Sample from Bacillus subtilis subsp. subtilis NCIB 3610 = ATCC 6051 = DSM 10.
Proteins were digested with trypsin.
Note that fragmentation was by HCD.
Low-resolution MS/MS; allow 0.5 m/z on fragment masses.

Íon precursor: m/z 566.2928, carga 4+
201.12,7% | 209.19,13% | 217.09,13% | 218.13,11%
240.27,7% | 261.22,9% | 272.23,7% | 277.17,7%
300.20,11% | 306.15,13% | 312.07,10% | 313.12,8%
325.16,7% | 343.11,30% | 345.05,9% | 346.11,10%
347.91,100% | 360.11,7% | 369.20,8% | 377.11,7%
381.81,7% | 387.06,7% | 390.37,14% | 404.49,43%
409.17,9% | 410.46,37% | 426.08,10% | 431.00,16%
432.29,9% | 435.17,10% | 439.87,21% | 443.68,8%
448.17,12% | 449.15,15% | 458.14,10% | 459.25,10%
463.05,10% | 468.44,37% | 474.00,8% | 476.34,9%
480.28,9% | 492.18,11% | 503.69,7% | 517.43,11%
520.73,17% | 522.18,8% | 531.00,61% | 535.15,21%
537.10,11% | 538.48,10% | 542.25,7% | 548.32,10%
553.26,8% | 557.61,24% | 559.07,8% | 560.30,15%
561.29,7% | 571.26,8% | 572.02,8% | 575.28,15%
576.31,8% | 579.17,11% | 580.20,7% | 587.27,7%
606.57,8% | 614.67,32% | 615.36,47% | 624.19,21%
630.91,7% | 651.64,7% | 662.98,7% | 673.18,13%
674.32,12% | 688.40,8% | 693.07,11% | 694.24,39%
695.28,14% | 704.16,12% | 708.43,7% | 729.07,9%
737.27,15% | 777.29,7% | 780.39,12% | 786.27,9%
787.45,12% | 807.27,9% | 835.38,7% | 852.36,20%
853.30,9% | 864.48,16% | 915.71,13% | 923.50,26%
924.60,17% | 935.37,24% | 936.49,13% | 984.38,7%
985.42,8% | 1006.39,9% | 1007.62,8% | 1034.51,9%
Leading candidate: HRDLGDLAGVPAHADISGHPAR
Confidence in the match: almost certain, 99%
Modifications: none | Elemental formula: C96H152N34O30 | Theoretical neutral mass: 2261.1414 Da | Mass error: +0.3 ppm | Backbone bonds with an ion: 17 of 21 | Protein: ATP-dependent helicase/nuclease subunit A (addA, P23478) | Protein positions: 927-948 | Protein's organism: Bacillus subtilis | Neutral mass: 2261.142 Da
Peaks accounted for:
ion	m/z
b6^2	347.91
y10^2	531.00
b6	694.24
y12^3	410.46
b9^2	468.44
y12^2	614.67
y3	343.11
y9	923.50
b9	935.37
y6	624.19
b8^2	439.87
y8	852.36
y9 13C	924.60
y7	737.27
b6 13C	695.28
b9 13C	936.49
b5	579.17
y14^2	693.07
y5	537.10
b7	807.27
y4	480.28
b10	1034.51
b3	409.17
y8 13C	853.30
y20^2	985.42
b4	522.18
y7^2	369.20
y8-NH3	835.38
y3-H2O	325.16